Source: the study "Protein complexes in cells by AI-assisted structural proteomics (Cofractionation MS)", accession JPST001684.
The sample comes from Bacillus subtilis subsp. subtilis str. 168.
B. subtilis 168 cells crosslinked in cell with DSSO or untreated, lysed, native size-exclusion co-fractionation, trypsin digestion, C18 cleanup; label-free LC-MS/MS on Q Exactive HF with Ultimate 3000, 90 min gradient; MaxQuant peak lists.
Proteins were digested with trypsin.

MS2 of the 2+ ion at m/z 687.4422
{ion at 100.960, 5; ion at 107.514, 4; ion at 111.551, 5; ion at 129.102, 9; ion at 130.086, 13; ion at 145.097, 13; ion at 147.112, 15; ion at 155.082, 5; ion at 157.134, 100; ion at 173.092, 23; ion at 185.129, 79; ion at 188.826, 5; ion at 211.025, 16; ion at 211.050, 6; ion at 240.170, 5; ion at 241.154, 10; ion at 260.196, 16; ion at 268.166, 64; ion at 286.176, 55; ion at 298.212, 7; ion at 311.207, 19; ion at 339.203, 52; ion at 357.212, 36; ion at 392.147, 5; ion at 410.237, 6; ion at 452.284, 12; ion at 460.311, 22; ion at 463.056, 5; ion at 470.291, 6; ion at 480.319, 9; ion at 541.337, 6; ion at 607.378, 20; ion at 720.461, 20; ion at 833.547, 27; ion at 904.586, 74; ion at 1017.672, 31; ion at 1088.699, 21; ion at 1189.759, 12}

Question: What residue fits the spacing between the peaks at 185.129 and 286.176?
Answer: Subtraction gives 101.047, which matches the residue mass of threonine (T) (101.048).

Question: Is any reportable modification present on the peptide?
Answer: No, none to report.

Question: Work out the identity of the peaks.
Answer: 147.112 [y1 +K], 260.196 [y2 +L], 460.311 [y4 +SI], 607.378 [y5 +F], 720.461 [y6 +L], 833.547 [y7 +L], 904.586 [y8 +A], 1017.672 [y9 +I], 1088.699 [y10 +A], 1189.759 [y11 +T], 185.129 [b2 +AL], 286.176 [b3 +T], 357.212 [b4 +A], 470.291 [b5 +I], 541.337 [b6 +A], 129.102 [y1-H2O], 130.086 [y1-NH3], 268.166 [b3-H2O], 339.203 [b4-H2O], 452.284 [b5-H2O], 157.134 [a2], 145.097 [internal-TA-CO], 155.082 [internal-TA-H2O], 173.092 [internal-TA], 298.212 [internal-IAL]

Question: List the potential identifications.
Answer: ALTAIALLFSILK [firm]

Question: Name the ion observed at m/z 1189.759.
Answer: m/z 1189.759 is assigned as y11, that is, the last 11 residues (TAIALLFSILK), charge 1+.

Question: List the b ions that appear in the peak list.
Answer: b2, b3, b4, b5 and b6.